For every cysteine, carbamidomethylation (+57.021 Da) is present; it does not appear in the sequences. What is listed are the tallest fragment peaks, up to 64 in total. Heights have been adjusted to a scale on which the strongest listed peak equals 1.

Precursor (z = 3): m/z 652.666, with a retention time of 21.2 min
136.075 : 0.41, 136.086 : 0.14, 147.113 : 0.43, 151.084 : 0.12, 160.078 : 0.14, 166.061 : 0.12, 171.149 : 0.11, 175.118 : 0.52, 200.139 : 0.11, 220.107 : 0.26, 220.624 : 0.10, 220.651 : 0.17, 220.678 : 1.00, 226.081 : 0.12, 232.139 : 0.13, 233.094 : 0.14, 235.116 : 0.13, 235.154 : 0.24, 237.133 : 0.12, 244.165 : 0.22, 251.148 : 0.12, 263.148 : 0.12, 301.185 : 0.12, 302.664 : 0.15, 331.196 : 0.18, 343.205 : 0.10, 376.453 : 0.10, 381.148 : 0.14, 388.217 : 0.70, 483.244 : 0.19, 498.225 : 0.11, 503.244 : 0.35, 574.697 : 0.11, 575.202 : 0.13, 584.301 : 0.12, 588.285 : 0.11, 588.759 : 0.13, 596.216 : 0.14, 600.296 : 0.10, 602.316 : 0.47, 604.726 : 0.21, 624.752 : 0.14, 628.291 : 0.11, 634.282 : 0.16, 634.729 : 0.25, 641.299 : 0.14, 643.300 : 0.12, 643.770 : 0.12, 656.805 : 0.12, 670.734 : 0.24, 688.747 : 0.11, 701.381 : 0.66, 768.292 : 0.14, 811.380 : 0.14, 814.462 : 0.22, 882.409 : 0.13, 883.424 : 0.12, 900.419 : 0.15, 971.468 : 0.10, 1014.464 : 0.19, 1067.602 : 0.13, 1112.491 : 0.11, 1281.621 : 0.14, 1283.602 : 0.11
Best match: MTTVHASTANQLVVDGPSK
How sure: 99%
Other contenders: none found
Modified residues: none | Formula: C82H138N24O29S | Calculated monoisotopic mass: 1954.9782 Da | Backbone bonds with an ion: 11 of 18 | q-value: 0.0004 | Measured neutral mass: 1954.976 Da | Specificity: one end was not made by the enzyme
Fragment assignments:
388.217	y(4)
701.381	y(7)
602.316	y(6)
147.113	y(1)
503.244	y(5)
814.462	y(8)
1014.464	b(10)
331.196	y(3)
900.419	b(9)
811.380	b(8)-H2O
641.299	b(6)
233.094	b(2)
882.409	b(9)-H2O
584.301	y(6)-H2O

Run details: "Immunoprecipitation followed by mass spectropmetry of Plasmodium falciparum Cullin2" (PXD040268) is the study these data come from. Taxon: Plasmodium falciparum 3D7. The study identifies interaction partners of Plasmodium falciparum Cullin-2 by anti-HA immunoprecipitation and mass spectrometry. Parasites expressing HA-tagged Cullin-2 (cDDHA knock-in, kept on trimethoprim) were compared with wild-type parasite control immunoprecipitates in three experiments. Recorded for this sample: material: asexual blood-stage parasites (saponin-isolated); genotype: PfCullin-2-cDDHA knock-in (HA-tagged); treatment: bait PfCullin-2-HA; extract: anti-HA immunoprecipitate. Digest: trypsin. MS/MS on Q Exactive HF, fragmentation by HCD.